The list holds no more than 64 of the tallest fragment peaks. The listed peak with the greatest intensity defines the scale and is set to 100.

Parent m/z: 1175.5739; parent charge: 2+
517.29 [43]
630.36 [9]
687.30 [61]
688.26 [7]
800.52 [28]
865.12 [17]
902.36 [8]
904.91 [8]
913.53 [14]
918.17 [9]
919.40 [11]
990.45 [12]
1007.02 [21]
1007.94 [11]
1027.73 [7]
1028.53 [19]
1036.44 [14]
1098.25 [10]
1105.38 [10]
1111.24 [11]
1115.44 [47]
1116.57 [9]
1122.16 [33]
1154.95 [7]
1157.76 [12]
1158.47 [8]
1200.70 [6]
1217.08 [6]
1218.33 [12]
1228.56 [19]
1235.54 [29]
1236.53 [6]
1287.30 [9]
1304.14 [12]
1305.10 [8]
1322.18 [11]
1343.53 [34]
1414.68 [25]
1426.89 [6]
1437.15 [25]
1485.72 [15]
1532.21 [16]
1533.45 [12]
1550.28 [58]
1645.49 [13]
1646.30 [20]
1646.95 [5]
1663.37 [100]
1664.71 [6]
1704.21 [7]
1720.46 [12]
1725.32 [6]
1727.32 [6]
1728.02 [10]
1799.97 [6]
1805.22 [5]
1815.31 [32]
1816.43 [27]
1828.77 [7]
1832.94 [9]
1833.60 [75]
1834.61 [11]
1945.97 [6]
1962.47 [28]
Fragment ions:
517.29 → y4
630.36 → y5 +I
687.30 → y6 +G
800.52 → y7 +L
913.53 → y8 +I
1028.53 → y9 +D
1115.44 → y10 +S
1228.56 → y11 +L
1343.53 → y12 +D
1414.68 → y13 +A
1485.72 → y14 +A
1828.77 → y17 +TNQ
1036.44 → y19(2+) +NE
865.12 → b7
1007.02 → b9 +AA
1122.16 → b10 +D
1235.54 → b11 +L
1322.18 → b12 +S
1550.28 → b14 +DI
1663.37 → b15 +L
1720.46 → b16 +G
1833.60 → b17 +I
918.17 → b8-18
919.40 → b8-17
1105.38 → b10-17
1218.33 → b11-17
1645.49 → b15-18
1945.97 → b18-17
688.26 → y6 iso1
1007.94 → b9 iso1
1116.57 → y10 iso1
1236.53 → b11 iso1
1834.61 → b17 iso1
Proposed sequence: MFNETNQAADLSDILGIENVR
Confidence in the match: secure, 99%
Also possible: nothing close
Mods: none
Elemental formula: C99H160N28O36S
Monoisotopic mass: 2349.1271 Da
Share of listed intensity explained: 69%
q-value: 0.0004
Protein: asparagine synthase (glutamine-hydrolyzing) (C8U37_106129, A0A2T5IMF6)
Protein positions: 292-312
Precursor neutral mass: 2349.133 Da
Order not fixed by the main ion series: M1-F2, N3-E4, T5-Q7, E18-R21

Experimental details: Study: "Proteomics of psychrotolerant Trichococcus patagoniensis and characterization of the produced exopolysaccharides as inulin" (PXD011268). This one is from Trichococcus patagoniensis. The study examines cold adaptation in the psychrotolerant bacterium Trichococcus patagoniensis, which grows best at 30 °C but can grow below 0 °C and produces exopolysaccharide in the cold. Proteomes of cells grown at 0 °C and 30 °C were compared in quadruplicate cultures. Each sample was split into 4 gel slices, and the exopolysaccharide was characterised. Sample details: strain: DSM 18806T; material: cells; treatment: growth at 30 °C; extract: French press lysate, in-gel tryptic digest; fraction: gel slice b. The digestion used trypsin. Instrument: LTQ Orbitrap; fragmentation: CID. Fragment m/z values are accurate only to about 0.5.